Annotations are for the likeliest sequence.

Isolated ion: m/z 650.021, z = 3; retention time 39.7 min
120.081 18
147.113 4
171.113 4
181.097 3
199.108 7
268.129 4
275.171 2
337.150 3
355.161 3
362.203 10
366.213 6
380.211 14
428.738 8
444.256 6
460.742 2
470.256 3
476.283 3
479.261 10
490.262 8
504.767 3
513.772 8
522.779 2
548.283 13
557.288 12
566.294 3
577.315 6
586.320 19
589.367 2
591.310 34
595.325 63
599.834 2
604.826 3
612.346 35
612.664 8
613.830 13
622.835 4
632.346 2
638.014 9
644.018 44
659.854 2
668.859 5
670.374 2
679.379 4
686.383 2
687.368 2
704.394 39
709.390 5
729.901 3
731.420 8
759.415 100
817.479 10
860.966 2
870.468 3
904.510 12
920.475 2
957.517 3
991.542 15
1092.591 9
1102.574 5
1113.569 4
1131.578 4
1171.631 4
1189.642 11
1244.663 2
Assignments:
759.415,b7
595.325,y11^2
644.018,parent-H2O^3
704.394,y6
612.346,b6
591.310,y5
586.320,y11-H2O^2
120.081,F immonium
991.542,y9
380.211,b7^2
613.830,b12-H2O^2
904.510,y8
557.288,b11-H2O^2
1189.642,y11
817.479,y7
362.203,y3
479.261,b9^2
1092.591,y10
490.262,y4
428.738,b8^2
731.420,a7
513.772,b10-H2O^2
199.108,internal PT
444.256,b4
668.859,y12^2
1113.569,b11-H2O
171.113,internal PT-CO
1171.631,y11-H2O
1131.578,b11
147.113,y1
622.835,b12^2
679.379,b13^2
957.517,b9
729.901,b14^2
566.294,b11^2
470.256,b9-H2O^2
181.097,internal PT-H2O
1244.663,b12
670.374,b13-H2O^2
687.368,y6-NH3
659.854,y12-H2O^2
686.383,y6-H2O
522.779,b10^2
275.171,y2
Possible identities:
1. SRSLPAFPTSSLLTQSQK (0.99)
Elemental formula: C85H142N24O28 | Calculated mass: 1947.0425 Da | Explained intensity: 87% | Bonds covered: 13 of 17 | Neutral mass: 1947.041 Da | Residues whose order the peaks leave open: S1-L4, P5-A6

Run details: The sample: run type: standard. Note that fragmentation was by HCD. The sample consists of synthetic peptides.